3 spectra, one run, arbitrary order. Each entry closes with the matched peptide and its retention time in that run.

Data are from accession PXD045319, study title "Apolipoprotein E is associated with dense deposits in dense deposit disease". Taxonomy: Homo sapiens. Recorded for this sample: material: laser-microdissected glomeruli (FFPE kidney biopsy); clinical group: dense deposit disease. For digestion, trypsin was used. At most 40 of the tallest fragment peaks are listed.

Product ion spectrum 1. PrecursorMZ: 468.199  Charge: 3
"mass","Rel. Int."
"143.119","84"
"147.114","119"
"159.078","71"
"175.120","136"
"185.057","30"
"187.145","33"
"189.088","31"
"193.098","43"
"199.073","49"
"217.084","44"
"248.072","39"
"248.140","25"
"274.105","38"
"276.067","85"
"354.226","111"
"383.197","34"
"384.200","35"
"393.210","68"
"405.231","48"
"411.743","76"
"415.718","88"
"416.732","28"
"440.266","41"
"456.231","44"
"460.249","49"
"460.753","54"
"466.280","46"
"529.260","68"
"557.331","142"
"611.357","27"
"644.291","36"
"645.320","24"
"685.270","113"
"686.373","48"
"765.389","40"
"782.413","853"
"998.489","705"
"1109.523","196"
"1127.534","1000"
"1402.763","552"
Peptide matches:
- DC(cam)ESEPRPPC(cam)R 0.99
Identified fragments: 175.12 = y1, 189.09 = internal ES-CO, 199.07 = internal ES-H2O, 217.08 = internal ES, 248.07 = a2, 276.07 = b2, 383.20 = y6-NH3++, 456.23 = y7++, 529.26 = y4, 644.29 = y10++, 765.39 = y6-NH3, 782.41 = y6, 998.49 = y8, 1109.52 = y9-H2O, 1127.53 = y9
Retention time: 18.8 min

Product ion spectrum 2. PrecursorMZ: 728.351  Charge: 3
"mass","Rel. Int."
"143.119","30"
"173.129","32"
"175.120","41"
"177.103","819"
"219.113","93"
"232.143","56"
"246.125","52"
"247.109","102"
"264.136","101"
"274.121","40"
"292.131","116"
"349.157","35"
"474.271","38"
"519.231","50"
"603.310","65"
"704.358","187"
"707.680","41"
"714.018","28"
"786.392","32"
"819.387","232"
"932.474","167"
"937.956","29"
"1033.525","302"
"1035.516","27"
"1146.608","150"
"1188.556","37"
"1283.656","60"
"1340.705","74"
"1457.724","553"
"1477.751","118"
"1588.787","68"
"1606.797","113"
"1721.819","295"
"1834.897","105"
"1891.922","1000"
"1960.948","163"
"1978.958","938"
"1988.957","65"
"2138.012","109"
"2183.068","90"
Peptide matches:
- (cam)-FSGIDEHGHLTIDTELEGR 0.85
Identified fragments: 175.12 = y1, 177.10 = a1, 232.14 = y2, 264.14 = a2, 274.12 = b2-H2O, 292.13 = b2, 349.16 = b3, 474.27 = y4, 519.23 = b9++, 603.31 = y5, 704.36 = y6, 819.39 = y7, 932.47 = y8, 937.96 = y17-NH3++, 1033.53 = y9, 1146.61 = y10, 1283.66 = y11, 1340.71 = y12, 1477.75 = y13, 1588.79 = y14-H2O, 1606.80 = y14, 1721.82 = y15, 1834.90 = y16, 1891.92 = y17, 1960.95 = y18-H2O, 1978.96 = y18
Retention time: 46.9 min

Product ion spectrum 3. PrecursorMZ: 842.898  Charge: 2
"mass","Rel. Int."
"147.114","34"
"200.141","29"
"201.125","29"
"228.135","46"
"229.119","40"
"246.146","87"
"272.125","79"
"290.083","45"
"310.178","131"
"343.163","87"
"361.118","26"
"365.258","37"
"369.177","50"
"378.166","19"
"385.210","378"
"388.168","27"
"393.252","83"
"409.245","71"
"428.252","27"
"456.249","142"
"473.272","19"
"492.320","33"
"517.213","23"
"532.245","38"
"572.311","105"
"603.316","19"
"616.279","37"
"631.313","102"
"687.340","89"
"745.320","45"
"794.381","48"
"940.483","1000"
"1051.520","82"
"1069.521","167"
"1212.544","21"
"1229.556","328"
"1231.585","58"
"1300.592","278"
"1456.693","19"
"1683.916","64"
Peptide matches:
- LDK(fo)AC(cam)EPGVDYVYK 0.90
Identified fragments: 147.11 = y1, 200.14 = internal K(fo)A-CO, 201.13 = a2, 228.14 = internal K(fo)A, 229.12 = b2, 272.13 = internal DK(fo), 290.08 = internal C(cam)E, 310.18 = y2, 343.16 = internal DK(fo)A, 361.12 = internal AC(cam)E, 369.18 = internal PGVD, 378.17 = internal VDY, 385.21 = b3, 388.17 = internal K(fo)AC(cam), 409.25 = y3, 428.25 = a4, 456.25 = b4, 517.21 = internal K(fo)AC(cam)E, 532.25 = internal PGVDY, 572.31 = y4, 616.28 = b5, 631.31 = internal PGVDYV, 687.34 = y5, 745.32 = b6, 940.48 = y8, 1051.52 = y9-H2O, 1069.52 = y9, 1212.54 = y10-NH3, 1229.56 = y10, 1300.59 = y11, 1456.69 = y12
Retention time: 42.3 min